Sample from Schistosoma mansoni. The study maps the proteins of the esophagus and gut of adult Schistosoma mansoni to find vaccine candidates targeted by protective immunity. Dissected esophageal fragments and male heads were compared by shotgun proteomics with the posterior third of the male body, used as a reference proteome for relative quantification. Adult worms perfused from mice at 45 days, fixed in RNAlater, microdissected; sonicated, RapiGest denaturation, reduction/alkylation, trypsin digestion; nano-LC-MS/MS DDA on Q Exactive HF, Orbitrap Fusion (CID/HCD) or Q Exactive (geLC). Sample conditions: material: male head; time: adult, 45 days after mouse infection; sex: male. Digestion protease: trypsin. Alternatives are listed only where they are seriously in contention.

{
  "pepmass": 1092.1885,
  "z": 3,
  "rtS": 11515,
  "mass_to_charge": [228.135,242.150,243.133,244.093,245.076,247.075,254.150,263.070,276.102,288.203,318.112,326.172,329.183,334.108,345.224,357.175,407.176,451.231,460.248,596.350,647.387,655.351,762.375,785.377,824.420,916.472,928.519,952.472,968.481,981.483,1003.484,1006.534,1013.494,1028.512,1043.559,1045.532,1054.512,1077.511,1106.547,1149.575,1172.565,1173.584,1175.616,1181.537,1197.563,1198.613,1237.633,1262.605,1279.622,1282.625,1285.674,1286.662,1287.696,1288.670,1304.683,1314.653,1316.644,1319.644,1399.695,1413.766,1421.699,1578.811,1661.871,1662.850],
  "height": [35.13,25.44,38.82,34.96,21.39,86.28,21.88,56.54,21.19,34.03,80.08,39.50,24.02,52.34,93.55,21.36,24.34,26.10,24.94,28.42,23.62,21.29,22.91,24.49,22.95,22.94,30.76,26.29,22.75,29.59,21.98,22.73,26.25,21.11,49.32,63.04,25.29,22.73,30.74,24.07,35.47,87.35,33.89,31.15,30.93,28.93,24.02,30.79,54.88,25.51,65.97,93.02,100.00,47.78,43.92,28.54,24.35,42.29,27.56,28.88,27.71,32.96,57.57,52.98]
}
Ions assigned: 263.070: b2, 334.108: b3, 345.224: y3, 460.248: y4, 928.519: y8, 1043.559: y9, 1077.511: y18^2, 1172.565: b13-CH4SO, 1285.674: y11, 1413.766: y12, 1421.699: y26^2
Possible peptides:
- DM[+15.9949]AVGTGGIVFGDEADM[+15.9949]YKLEDVQLQDLGR: 90%
Chemical formula: C139H220N36O51S2 | Precursor error: +8.2 ppm | Bond coverage: 10 of 29 | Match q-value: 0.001 | Organism: Schistosoma mansoni | Residues whose order the peaks leave open: D1-M2, G5-G12, D13-Y18, L20-E21, V23-Q26, L28-R30